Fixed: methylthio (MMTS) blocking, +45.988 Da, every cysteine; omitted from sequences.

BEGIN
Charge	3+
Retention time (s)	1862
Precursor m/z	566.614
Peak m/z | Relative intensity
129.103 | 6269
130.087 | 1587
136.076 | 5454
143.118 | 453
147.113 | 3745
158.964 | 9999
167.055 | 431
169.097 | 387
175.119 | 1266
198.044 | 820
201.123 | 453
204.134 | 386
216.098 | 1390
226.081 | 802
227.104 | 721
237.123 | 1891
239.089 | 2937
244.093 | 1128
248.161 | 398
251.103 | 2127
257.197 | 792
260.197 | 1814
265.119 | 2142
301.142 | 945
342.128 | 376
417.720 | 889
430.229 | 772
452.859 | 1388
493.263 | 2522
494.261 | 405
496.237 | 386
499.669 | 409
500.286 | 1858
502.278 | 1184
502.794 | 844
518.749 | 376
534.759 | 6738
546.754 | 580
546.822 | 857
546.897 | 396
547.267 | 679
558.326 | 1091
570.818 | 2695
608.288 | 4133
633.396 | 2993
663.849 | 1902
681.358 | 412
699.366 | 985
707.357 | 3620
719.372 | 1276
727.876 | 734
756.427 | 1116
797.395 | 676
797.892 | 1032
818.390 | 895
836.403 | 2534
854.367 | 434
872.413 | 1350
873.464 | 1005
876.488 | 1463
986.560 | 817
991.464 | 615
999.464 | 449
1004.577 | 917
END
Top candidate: KKDPETYEVDSGTTK
Posterior probability: 99%
Modified residues: none
Calculated mass: 1696.8156 Da
Matched intensity: 34%
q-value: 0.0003
From protein: DNA-directed RNA polymerase I subunit RPA43 (POLR1F, Q3B726)
Location: 232-246
Taxon: Homo sapiens
Order taken from the database: D3-T6, S11-T13
Peak labels: 129.103 b2++ | 130.087 y1-NH3 | 136.076 Y immonium | 147.113 y1 | 248.161 y2 | 257.197 b2 | 342.128 internal DPE | 493.263 y5 | 496.237 b8++ | 608.288 y6 | 681.358 b6-H2O | 699.366 b6 | 707.357 y7 | 818.390 y8-H2O | 836.403 y8 | 991.464 b8 | 999.464 y9

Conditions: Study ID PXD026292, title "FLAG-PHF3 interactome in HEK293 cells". This one is from Homo sapiens. Conditions of this sample: strain: HEK293T; material: cells (anti-FLAG immunoprecipitate); treatment: empty vector control; time: 48 h after transfection; extract: glycine eluate, trypsin digest. Proteolysis: trypsin. Instrument: Q Exactive, HCD.